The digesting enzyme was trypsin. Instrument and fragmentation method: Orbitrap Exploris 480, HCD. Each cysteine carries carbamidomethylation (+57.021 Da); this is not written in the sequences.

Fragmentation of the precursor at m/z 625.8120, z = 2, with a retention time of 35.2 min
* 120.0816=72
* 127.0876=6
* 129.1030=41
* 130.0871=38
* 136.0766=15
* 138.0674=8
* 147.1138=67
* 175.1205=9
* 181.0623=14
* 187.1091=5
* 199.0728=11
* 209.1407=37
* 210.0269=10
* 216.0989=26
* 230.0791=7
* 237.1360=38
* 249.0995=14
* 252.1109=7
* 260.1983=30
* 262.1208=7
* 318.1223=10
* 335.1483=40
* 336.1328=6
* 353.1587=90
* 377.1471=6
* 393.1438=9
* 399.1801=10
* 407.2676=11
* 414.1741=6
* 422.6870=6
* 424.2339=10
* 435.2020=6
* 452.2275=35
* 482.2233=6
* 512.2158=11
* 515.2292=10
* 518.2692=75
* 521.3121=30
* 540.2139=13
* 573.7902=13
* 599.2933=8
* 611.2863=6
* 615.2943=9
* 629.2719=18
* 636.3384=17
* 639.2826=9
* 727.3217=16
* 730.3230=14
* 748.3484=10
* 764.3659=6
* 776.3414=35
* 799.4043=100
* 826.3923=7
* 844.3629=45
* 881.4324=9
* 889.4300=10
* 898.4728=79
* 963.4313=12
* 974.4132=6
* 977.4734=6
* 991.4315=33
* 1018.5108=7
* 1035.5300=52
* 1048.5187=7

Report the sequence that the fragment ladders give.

With a charge of 2+, the precursor at m/z 625.8120 amounts to 1249.609 Da as a neutral molecule.

The y ladder begins at 19.018 (water plus a proton) and is read from the C-terminus:
y1 147.1138: +128.0960 = K
y2 260.1983: +113.0845 = L/I
y3 407.2676: +147.0693 = F
y4 521.3121: +114.0445 = N
y5 636.3384: +115.0263 = D
y6 799.4043: +163.0659 = Y
y7 898.4728: +99.0685 = V
y8 1035.5300: +137.0572 = H
From the end of the y ladder to the whole peptide (MH+): 215.09 = a gap (could be N + T, or Q + S, in either order)

b ions, from the N-terminus, starting at a proton (1.007):
b2 216.0989: +215.0916 = a gap (could be N + T, or Q + S, in either order)
b3 353.1587: +137.0598 = H
b4 452.2275: +99.0688 = V
b5 615.2943: +163.0668 = Y
b6 730.3230: +115.0287 = D
b7 844.3629: +114.0399 = N
b8 991.4315: +147.0686 = F
How far from the last b ion to MH+ minus water? 241.17 = a gap (could be K + L/I, in either order)

The steps fix [215.0916]HVYDNFLK, where a mass stands for residues that they leave open. Any L could be I.

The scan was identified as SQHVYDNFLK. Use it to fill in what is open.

The gap of 215.0916 is SQ, calculated 215.091.
The whole peptide comes to 1249.609 Da, against 1249.609 measured.

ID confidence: very high
Peak labels: 120.0816 (imm F); 129.1030 (y1-H2O); 130.0871 (y1-NH3); 136.0766 (imm Y); 147.1138 (y1); 199.0728 (b2-NH3); 209.1407 (internal HV-CO); 216.0989 (b2); 230.0791 (internal DN); 237.1360 (internal HV); 260.1983 (y2); 262.1208 (internal NF); 335.1483 (b3-H2O); 336.1328 (b3-NH3); 353.1587 (b3); 377.1471 (internal DNF); 393.1438 (internal YDN); 407.2676 (y3); 414.1741 (b7-NH3(2+)); 422.6870 (b7(2+)); 424.2339 (a4); 435.2020 (b4-NH3); 452.2275 (b4); 515.2292 (internal HVYD); 518.2692 (y8(2+)); 521.3121 (y4); 540.2139 (internal YDNF); 573.7902 (y9-NH3(2+)); 615.2943 (b5); 636.3384 (y5); 730.3230 (b6); 799.4043 (y6); 844.3629 (b7); 898.4728 (y7); 963.4313 (a8); 974.4132 (b8-NH3); 991.4315 (b8); 1018.5108 (y8-NH3); 1035.5300 (y8)